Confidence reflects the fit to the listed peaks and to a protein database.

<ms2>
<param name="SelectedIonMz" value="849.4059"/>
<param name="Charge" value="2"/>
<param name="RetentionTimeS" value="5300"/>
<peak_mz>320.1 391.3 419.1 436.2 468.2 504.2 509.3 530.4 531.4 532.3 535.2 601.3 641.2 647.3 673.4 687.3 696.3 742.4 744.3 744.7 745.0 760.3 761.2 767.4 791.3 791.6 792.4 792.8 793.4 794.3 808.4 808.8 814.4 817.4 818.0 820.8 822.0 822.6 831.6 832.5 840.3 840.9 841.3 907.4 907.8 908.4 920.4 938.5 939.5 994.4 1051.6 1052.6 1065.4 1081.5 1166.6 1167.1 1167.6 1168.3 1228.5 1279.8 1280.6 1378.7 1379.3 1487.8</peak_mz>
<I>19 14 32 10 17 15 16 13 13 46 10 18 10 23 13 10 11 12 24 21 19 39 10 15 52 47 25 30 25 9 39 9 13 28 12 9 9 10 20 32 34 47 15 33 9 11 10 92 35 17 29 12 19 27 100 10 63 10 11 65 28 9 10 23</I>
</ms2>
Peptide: M[Oxidation]GDVIDIM[Oxidation]PYEGVVK
Assignment confidence: 99%
Calculated mass: 1696.8052 Da; Error: -4.7 ppm; Bond coverage: 6 of 14; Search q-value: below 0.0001; Taxon: Prymnesium parvum; Precursor neutral mass: 1696.797 Da; Order not shown by the fragments: M1-D3, P9-K15
Fragment matches: 320.1: b3; 419.1: b4; 504.2: a5; 532.3: b5; 647.3: b6; 742.4: b7-H2O; 760.3: b7; 761.2: b7 13C; 791.6: y7; 840.9: p-H2O++; 907.4: b8; 938.5: y8; 939.5: y8 13C; 1051.6: y9; 1052.6: y9 13C; 1166.6: y10; 1279.8: y11; 1280.6: y11 13C; 1378.7: y12

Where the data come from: Sample origin: Prymnesium parvum. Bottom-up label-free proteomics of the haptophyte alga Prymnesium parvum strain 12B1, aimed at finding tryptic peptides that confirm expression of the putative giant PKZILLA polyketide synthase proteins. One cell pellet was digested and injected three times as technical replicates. Lyophilized cells lysed in urea/SDS buffer, sonicated, reduced (DTT), alkylated (IAA), trypsin digested; nanoLC C18 (150 mm) 183-min gradient, Orbitrap Fusion positive mode, data-dependent HCD with ion-trap MS2. Sample details: strain: 12B1; material: lyophilized cell pellet; extract: tryptic peptides (urea/SDS lysate). The proteins had been digested by trypsin. Data were collected with CID fragmentation on Orbitrap Fusion. MS2 resolution: low (0.5 m/z tolerance).